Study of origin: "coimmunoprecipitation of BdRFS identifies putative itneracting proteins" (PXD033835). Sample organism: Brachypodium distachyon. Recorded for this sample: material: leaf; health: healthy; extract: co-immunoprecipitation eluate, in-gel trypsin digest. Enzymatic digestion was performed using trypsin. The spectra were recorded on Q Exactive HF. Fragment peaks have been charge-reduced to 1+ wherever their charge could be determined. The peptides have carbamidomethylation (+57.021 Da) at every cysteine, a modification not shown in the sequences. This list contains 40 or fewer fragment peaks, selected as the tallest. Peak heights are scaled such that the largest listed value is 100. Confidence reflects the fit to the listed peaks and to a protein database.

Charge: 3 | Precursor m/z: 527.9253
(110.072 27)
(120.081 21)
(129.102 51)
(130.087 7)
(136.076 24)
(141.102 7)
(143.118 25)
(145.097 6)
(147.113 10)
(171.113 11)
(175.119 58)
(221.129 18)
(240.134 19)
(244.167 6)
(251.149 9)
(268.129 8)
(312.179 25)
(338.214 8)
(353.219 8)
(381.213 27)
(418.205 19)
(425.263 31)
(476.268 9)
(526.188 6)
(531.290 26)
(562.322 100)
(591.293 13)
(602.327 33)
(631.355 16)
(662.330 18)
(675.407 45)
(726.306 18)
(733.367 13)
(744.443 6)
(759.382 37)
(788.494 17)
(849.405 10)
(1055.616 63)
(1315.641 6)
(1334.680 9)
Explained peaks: 136.076 is imm. Y, 143.118 is a2, 171.113 is b2, 175.119 is y1, 418.205 is y3, 531.290 is y4, 602.327 is y5, 733.367 is y6, 849.405 is b7
What it could be: {"AVEKEYEMALQDR": "99%"}
Calculated monoisotopic mass: 1580.7505 Da
Precursor error: +2.3 ppm
Cleavages seen: 6 of 12
Measured neutral mass: 1580.754 Da
Order not shown by the fragments: A1-V2, E3-E7, Q11-D12